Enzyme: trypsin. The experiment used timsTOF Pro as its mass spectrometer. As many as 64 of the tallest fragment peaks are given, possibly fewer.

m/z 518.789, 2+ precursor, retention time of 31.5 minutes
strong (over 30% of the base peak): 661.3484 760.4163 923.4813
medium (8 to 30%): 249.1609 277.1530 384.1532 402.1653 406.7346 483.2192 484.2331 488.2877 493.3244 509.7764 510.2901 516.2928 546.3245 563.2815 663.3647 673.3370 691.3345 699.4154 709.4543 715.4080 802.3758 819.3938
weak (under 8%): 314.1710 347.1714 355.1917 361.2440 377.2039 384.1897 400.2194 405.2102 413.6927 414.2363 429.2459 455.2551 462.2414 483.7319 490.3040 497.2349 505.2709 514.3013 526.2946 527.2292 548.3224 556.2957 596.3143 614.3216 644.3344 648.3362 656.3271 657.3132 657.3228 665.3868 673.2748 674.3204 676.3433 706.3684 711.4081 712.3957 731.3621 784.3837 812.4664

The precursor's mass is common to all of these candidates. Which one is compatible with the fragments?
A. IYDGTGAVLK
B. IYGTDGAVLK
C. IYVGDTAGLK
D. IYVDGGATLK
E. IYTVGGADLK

Answer: D
Tally of matched b and y ions: 4 for A, 4 for B, 5 for C, 7 for D and 4 for E.

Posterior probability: 99%
Annotation: a_2 at 249.1609; b_2 at 277.1530; y_3 at 361.2440; y_9 2+ at 462.2414; p-H2O 2+ at 509.7764; y_6 at 546.3245; y_7 at 661.3484; y_8 at 760.4163; y_9 at 923.4813